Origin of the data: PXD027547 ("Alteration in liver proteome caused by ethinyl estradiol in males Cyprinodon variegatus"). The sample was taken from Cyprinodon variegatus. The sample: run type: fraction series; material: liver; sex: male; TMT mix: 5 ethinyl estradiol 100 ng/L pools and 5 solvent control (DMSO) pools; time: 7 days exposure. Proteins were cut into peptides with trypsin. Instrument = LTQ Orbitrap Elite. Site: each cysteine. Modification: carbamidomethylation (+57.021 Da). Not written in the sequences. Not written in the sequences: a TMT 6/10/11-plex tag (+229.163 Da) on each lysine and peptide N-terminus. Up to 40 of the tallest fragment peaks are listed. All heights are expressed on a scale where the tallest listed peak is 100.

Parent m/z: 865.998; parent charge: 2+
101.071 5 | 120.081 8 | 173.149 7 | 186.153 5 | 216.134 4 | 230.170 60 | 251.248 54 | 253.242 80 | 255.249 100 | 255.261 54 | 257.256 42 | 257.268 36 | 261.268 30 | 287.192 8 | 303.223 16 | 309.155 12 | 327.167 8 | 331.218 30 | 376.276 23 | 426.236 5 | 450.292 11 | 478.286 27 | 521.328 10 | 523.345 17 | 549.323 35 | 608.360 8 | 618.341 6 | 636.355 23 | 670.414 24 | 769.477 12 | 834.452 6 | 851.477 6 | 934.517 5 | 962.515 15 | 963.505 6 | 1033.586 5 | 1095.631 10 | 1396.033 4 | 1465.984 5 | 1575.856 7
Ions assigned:
230.170 intact tag
549.323 b3
331.218 b1
478.286 b2
670.414 y3
376.276 y1
636.355 b4
523.345 y2
303.223 a1
962.515 b7
309.155 int(PTQ-H2O)
769.477 y4
450.292 a2
1095.631 y7
521.328 a3
327.167 int(PTQ)
608.360 a4
120.081 Imm-F
618.341 b4-H2O
834.452 b6
426.236 int(PTQV)
934.517 a7
101.071 Imm-Q
Sequence: TFASPTQVFFK
ID confidence: almost certain
Modifications: only the fixed ones; Elemental formula: C78[13C]8H129N15[15N]2O20; Theoretical neutral mass: 1729.9809 Da; Species: Cyprinodon variegatus